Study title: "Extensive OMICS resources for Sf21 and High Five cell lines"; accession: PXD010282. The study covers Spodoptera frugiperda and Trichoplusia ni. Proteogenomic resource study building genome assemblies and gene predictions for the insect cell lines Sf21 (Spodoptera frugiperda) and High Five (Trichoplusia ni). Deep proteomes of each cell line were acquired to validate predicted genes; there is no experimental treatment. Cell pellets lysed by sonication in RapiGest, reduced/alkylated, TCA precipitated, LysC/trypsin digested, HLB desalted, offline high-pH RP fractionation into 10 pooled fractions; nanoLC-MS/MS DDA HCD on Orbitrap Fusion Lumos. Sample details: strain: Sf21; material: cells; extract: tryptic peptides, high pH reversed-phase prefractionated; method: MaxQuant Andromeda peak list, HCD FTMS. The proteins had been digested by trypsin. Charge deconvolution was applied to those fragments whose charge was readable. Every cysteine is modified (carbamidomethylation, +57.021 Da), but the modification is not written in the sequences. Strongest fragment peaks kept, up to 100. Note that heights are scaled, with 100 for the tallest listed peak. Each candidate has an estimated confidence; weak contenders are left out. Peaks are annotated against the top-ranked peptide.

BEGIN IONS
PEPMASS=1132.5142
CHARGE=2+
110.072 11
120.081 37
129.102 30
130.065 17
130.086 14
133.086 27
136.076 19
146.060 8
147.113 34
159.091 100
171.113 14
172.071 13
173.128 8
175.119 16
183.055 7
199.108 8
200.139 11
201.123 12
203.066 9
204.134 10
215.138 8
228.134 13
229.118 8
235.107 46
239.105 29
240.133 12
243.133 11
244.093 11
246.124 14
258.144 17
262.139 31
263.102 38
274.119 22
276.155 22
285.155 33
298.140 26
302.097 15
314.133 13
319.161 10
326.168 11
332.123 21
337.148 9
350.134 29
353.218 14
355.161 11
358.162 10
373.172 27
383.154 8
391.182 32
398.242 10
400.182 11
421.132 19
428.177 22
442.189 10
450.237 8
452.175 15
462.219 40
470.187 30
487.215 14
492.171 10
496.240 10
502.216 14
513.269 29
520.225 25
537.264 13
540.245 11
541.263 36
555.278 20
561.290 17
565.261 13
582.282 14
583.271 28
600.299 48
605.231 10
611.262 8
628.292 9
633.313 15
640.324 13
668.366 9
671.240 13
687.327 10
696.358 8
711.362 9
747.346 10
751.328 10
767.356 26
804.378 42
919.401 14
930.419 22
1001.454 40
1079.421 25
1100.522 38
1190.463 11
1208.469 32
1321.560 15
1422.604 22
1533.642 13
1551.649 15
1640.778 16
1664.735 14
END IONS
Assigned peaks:
mz,ion
147.113,y1
276.155,y2
391.182,y3
520.225,y4
633.313,y5
747.346,y6
804.378,y7
919.401,y8
1079.421,y9
1208.469,y10
1321.560,y11
1422.604,y12
1551.649,y13
1664.735,y14
203.066,b2
373.172,b4
487.215,b5
600.299,b6
129.102,y1-H2O
130.086,y1-NH3
258.144,y2-H2O
502.216,y4-H2O
1190.463,y10-H2O
1533.642,y13-H2O
298.140,b3-H2O
355.161,b4-H2O
470.187,b5-NH3
582.282,b6-H2O
583.271,b6-NH3
696.358,b7-NH3
285.155,internal LGN
358.162,internal IED
398.242,internal LGNL
400.182,internal N[+0.9840]GNI
Ranking:
- DSLGNLIETIECN[+0.9840]GNIEDEK (secure)
Modifications: deamidation on N13
Calculated monoisotopic mass: 2263.0162 Da
Precursor mass error: -1.0 ppm
Matched intensity: 37%
Cleavages seen: 17 of 19
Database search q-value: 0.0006
Residues whose order the peaks leave open: D1-S2, L3-G4